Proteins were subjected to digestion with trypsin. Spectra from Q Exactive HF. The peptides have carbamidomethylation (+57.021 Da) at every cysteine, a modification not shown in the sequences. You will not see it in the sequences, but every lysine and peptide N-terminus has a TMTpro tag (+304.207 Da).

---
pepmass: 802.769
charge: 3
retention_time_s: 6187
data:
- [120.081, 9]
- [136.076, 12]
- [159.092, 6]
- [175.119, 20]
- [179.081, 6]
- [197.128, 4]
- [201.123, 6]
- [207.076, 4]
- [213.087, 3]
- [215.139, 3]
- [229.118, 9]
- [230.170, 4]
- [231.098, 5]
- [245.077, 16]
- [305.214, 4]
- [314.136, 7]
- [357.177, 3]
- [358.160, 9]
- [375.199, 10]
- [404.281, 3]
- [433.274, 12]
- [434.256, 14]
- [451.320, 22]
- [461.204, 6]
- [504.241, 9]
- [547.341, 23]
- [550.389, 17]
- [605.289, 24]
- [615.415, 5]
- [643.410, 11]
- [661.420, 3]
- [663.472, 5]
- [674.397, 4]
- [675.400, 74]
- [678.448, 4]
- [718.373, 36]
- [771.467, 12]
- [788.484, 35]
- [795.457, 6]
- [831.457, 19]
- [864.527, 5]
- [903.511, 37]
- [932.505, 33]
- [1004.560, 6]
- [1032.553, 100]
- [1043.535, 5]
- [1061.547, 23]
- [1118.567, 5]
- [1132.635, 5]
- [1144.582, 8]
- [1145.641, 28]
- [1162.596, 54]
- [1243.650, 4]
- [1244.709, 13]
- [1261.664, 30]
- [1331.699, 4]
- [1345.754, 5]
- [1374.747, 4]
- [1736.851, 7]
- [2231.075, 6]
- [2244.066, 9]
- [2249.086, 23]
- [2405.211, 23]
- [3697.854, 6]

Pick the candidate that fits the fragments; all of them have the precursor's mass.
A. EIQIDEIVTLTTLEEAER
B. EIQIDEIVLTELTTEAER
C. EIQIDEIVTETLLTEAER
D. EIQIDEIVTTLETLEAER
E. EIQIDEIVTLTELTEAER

Answer C: EIQIDEIVTETLLTEAER. Compare the matched b and y ions: 16 for A, 15 for B, 20 for C, 17 for D and 18 for E.

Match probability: 0.99
Assigned peaks: 175.119 y1, 375.199 y3, 504.241 y4, 605.289 y5, 718.373 y6, 831.457 y7, 932.505 y8, 1061.547 y9, 1162.596 y10, 1261.664 y11, 1374.747 y12, 434.256 b1, 547.341 b2, 675.400 b3, 788.484 b4, 903.511 b5, 1032.553 b6, 1145.641 b7, 1244.709 b8, 1345.754 b9, 1043.535 y9-H2O, 1144.582 y10-H2O, 1243.650 y11-H2O, 1004.560 a6, 197.128 int TL-H2O, 201.123 int VT, 213.087 int TE-H2O, 215.139 int TL, 229.118 int ID, 231.098 int TE, 245.077 int DE, 357.177 int QID, 358.160 int IDE, 305.214 whole tag